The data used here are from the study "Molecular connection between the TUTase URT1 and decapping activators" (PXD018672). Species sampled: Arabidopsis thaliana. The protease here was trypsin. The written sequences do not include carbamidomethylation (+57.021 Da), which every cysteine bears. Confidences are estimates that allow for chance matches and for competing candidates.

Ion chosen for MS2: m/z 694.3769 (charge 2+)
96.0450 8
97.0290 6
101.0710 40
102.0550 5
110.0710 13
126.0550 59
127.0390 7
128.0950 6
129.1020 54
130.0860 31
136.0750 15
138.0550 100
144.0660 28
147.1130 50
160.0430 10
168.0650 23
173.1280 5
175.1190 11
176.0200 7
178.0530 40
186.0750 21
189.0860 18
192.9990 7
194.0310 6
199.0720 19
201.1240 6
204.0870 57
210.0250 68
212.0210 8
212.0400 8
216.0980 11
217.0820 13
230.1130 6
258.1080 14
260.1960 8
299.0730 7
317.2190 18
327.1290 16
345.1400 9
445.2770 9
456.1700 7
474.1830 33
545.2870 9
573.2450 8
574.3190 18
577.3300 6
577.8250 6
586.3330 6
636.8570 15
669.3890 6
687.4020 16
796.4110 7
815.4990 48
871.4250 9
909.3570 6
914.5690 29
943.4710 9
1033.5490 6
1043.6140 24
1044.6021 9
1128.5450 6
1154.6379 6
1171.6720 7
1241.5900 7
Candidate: DTQEVKLEQGLK 0.50; else DTQEVKLEQGIK 0.50
Neutral mass: 1386.739 Da
Annotation (best match): 101.0710: imm. Q | 102.0550: imm. E | 129.1020: y(1)-H2O+ | 130.0860: y(1)-NH3+ | 147.1130: y(1)+ | 189.0860: a(2)+ | 199.0720: b(2)-H2O+ | 217.0820: b(2)+ | 260.1960: y(2)+ | 317.2190: y(3)+ | 327.1290: b(3)-H2O+ | 345.1400: b(3)+ | 445.2770: y(4)+ | 456.1700: b(4)-H2O+ | 474.1830: b(4)+ | 573.2450: b(5)+ | 574.3190: y(5)+ | 577.3300: y(10)-H2O++ | 577.8250: y(10)-NH3++ | 586.3330: y(10)++ | 636.8570: y(11)++ | 669.3890: y(6)-H2O+ | 687.4020: y(6)+ | 796.4110: b(7)-H2O+ | 815.4990: y(7)+ | 914.5690: y(8)+ | 943.4710: b(8)+ | 1043.6140: y(9)+ | 1128.5450: b(10)+ | 1154.6379: y(10)-NH3+ | 1171.6720: y(10)+